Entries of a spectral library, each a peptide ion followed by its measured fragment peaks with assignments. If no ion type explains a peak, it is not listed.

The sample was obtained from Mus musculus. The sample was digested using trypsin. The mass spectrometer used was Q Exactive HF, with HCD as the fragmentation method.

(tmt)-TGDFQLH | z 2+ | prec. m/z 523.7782
101.071 7 immonium Q
110.072 83 immonium H
120.081 30 immonium F
156.077 95 y1+
230.170 25 intact tag
251.150 5 y2-H2O+
269.161 8 y2+
276.134 2 int. FQ
303.223 3 a1+
331.218 6 b1+
380.193 2 y3-NH3+
388.239 5 b2+
485.257 1 b3-H2O+
503.266 100 b3+
622.340 11 a4+
650.335 31 b4+
750.399 23 a5+
760.384 1 b5-H2O+
778.393 33 b5+
863.482 4 a6+
891.478 2 b6+
Match confidence: 0.98

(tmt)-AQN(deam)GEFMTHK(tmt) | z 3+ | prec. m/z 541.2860
101.071 3 immonium Q
102.055 14 immonium E
104.053 23 immonium M
110.072 51 immonium H
120.081 89 immonium F
187.071 5 int. GE
230.170 77 intact tag
239.114 7 int. TH
257.171 38 y2++
273.212 6 a1+
301.207 15 b1+
307.695 7 y3++
359.250 3 y1-NH3+
376.276 100 y1+
401.271 4 a2+
429.266 21 b2+
513.334 53 y2+
544.293 44 b3+
573.319 3 a4+
596.372 4 y3-H2O+
601.314 32 b4+
614.382 34 y3+
702.362 36 a5+
730.357 91 b5+
745.423 9 y4+
849.430 21 a6+
877.425 36 b6+
980.472 4 a7+
1008.465 8 b7+
1091.503 4 b8-H2O+
Match confidence: 0.99

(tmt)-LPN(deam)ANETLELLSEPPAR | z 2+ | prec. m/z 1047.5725
102.055 2 immonium E
112.087 2 immonium R-NH3
158.092 3 y1-NH3+
169.097 3 int. PA
175.119 15 y1+
213.087 5 int. PN(deam)
230.170 100 intact tag
243.134 2 int. LE
266.150 2 int. PPA
284.124 3 int. PN(deam)A
315.259 37 a1+
326.182 6 y3-NH3+
343.209 2 y3+
343.254 35 b1+
398.167 4 int. PN(deam)AN
422.251 3 y4-H2O+
423.235 17 y4-NH3+
440.261 60 y4+
506.281 3 y9++
527.210 3 int. PN(deam)ANE
555.334 16 b3+
626.371 3 b4+
656.336 3 y6+
740.414 3 b5+
769.420 4 y7+
869.457 3 b6+
882.504 8 y8+
970.503 3 b7+
1011.548 4 y9+
1083.589 2 b8+
1124.633 3 y10+
1212.632 4 b9+
1225.679 4 y11+
1325.716 2 b10+
1326.724 2 b10+ iso1
1539.802 7 y14+
1540.804 10 y14+ iso1
1751.884 6 y16+
Match confidence: 0.98

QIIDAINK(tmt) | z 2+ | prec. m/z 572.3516
101.071 7 a1+
159.076 3 int. DA-CO
187.071 4 int. DA
201.123 5 int. ID-CO
214.155 100 a2+
224.139 29 b2-H2O+
225.123 7 b2-NH3+
229.118 32 int. ID
230.170 86 intact tag
242.150 26 b2+
300.155 16 int. IDA
337.223 6 b3-H2O+
338.207 12 b3-NH3+
342.202 3 int. IID
355.234 4 b3+
376.276 50 y1+
452.250 14 b4-H2O+
453.234 13 b4-NH3+
473.293 17 y2-NH3+
490.319 96 y2+
523.287 4 b5-H2O+
603.403 39 y3+
674.440 42 y4+
771.455 3 y5-H2O+
772.440 4 y5-NH3+
789.467 45 y5+
902.551 30 y6+
Match confidence: 0.99

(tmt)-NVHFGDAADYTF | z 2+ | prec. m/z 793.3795
110.072 28 immonium H
120.081 33 immonium F
136.076 31 immonium Y
166.086 11 y1+
187.071 3 int. DA
205.097 3 int. FG
230.170 25 intact tag
237.123 6 int. YT-CO
244.093 4 int. GDA
249.123 3 y2-H2O+
258.108 5 int. DAA
265.118 3 int. YT
267.134 10 y2+
285.135 3 int. HF
316.218 3 a1+
320.124 12 int. FGD
344.213 24 b1+
391.161 3 int. FGDA
415.287 18 a2+
443.282 52 b2+
450.232 100 b6++
457.183 3 int. HFGD
485.751 30 b7++
521.270 8 b8++
552.346 16 a3+
569.778 2 b9-H2O++
578.783 33 b9++
580.341 59 b3+
699.414 6 a4+
727.409 9 b4+
784.429 3 b5+
899.457 15 b6+
970.495 4 b7+
1156.559 8 b9+
Match confidence: 0.99